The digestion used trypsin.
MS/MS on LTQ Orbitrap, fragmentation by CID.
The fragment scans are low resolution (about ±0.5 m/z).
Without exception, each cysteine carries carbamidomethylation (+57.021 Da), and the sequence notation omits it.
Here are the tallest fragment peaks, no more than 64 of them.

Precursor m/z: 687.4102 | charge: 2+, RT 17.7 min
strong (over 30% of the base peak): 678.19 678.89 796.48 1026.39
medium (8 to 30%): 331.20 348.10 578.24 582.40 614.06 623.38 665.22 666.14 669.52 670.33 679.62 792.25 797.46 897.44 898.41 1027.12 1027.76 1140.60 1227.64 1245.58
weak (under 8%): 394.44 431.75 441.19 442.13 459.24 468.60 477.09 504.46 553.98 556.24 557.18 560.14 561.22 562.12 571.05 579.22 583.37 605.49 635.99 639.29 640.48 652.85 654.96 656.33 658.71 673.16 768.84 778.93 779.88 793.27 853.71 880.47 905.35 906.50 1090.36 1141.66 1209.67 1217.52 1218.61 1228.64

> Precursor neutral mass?
Computed: 1372.806 Da. Method: (m/z − 1.00728) × 2.

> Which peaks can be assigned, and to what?
y3	348.10
y4	477.09
y5	578.24
y7	792.25
y8	905.35
b5	582.40
b7	796.48
b8	897.44
b9	1026.39
b10	1140.60
b11	1227.64
y3-NH3	331.20
y4-H2O	459.24
y5-H2O	560.14
y5-NH3	561.22
b8-NH3	880.47
b11-H2O	1209.67
a4	441.19
precursor-H2O++	678.89
y5 isotope	579.22
b5 isotope	583.37
y7 isotope	793.27
b7 isotope	797.46
y8 isotope	906.50
b10 isotope	1141.66
b11 isotope	1228.64

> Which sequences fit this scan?
RKAIITLTENSK (99%)

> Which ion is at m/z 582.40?
Ion: b5. m/z: 582.40. Corresponds to the first 5 residues (RKAII), charge 1+.